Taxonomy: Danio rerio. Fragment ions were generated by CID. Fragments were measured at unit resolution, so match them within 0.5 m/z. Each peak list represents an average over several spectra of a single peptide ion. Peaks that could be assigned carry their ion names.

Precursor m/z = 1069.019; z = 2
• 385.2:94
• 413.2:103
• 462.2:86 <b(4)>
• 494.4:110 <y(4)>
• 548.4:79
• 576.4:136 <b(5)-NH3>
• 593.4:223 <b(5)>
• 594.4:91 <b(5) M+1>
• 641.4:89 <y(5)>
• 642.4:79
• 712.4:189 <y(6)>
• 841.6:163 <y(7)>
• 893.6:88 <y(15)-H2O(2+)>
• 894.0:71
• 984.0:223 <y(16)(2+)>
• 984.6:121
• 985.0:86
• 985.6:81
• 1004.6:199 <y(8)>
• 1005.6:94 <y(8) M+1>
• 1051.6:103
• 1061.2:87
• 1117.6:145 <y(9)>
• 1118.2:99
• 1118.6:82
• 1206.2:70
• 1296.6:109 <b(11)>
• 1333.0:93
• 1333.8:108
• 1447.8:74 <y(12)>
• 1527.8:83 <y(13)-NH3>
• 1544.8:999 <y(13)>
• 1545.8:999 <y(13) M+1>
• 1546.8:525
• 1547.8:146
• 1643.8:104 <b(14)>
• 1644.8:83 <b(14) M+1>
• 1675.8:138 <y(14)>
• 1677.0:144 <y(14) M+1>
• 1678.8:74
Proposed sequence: GLYQMPDSQLYEAFSFLK
Probability correct: 99%
Monoisotopic mass: 2136.0238 Da
Share of listed intensity explained: 69%
Residues the ladder does not order: G1-L2, Y3-Q4, D7-Q9, S15-K18